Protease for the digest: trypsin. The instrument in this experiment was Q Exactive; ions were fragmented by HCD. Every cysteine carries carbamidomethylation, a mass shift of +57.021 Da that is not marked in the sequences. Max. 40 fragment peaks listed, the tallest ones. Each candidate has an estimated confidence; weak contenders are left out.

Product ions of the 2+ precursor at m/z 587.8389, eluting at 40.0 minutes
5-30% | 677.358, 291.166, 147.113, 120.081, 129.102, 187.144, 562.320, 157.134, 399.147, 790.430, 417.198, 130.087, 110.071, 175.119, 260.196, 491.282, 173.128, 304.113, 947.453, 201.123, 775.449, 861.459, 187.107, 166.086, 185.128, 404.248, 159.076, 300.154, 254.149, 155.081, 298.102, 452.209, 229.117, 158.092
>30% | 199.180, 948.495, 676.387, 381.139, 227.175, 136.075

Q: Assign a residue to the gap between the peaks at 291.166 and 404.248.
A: A difference of 113.082 is observed; it matches leucine or isoleucine (L/I), residue mass 113.084.

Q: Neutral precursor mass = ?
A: 1173.663 Da, found by subtracting 1.00728 from the m/z and multiplying the difference by 2.

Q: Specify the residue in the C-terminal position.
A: Residue: lysine (K).

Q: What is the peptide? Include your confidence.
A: LLSALDASISGK (confidence 99%)

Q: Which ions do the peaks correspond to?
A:
147.11,y1
291.17,y3
404.25,y4
491.28,y5
562.32,y6
677.36,y7
790.43,y8
861.46,y9
948.50,y10
227.18,b2
129.10,y1-H2O
130.09,y1-NH3
187.11,y2-NH3
199.18,a2
157.13,internal AL-CO
159.08,internal SA
173.13,internal LS-CO
185.13,internal AL
201.12,internal LS
229.12,internal LD
300.15,internal ALD

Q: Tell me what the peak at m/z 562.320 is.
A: The ion observed at m/z 562.320 is y6. It represents the last 6 residues (ASISGK), charge 1+.